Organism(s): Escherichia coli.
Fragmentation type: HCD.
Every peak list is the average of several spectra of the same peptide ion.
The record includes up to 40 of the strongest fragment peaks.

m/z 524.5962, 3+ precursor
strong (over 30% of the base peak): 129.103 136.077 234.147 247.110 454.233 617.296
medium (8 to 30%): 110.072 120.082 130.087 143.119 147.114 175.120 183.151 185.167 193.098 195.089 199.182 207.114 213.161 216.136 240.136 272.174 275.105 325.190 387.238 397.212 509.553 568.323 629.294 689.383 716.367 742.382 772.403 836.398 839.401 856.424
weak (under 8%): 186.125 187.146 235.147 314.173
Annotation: 147.114 (y1 +K), 234.147 (y2 +S), 397.212 (y3 +Y), 454.233 (y4 +G), 617.296 (y5 +Y), 716.367 (y6 +V), 275.105 (b2 +E(-18.01)Y), 629.294 (b5 +EKP), 742.382 (b6 +L), 856.424 (b7 +N), 129.103 (y1-18), 130.087 (y1-17), 216.136 (y2-18), 839.401 (b7-17), 247.110 (a2), 325.190 (internal-PLN), 136.077 (immonium Y), 235.147 (y2 isotope)
Assignment: E(-18.01)YEKPLNVYGYSK
Probability: 0.99
Other possibilities: nothing close
PTMs: cyclisation to pyroglutamate on E1
Monoisotopic mass: 1570.7668 Da
Intensity explained: 65%
Bond coverage: 9 of 12
From protein: ADP-L-glycero-D-manno-heptose-6-epimerase (hldD, P67910)
Order not fixed by the main ion series: E1-Y2, E3-P5